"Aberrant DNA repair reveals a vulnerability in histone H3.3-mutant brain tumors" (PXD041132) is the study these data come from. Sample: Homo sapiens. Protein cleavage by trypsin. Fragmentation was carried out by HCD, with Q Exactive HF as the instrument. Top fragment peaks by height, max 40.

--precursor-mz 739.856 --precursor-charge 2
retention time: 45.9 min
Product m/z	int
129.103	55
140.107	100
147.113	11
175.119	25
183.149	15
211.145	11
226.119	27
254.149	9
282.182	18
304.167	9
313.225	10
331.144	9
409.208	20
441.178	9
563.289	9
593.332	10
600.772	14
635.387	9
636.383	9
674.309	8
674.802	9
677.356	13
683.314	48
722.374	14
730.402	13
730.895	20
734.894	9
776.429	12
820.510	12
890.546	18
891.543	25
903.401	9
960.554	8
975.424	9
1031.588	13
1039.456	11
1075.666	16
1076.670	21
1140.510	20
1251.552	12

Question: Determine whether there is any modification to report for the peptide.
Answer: Yes, the following: propionylation on K9.

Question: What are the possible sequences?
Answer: LPQTSDDEK[Propionyl]KDF [85%]

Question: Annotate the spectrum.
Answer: a2 (183.149), b2 (211.145), y3 (409.208), y4 (593.332), y11-18^2+ (674.309), y11-17^2+ (674.802), y11^2+ (683.314), y5 (722.374), y8 (1039.456), y9 (1140.510)

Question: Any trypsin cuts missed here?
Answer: 1, after K10.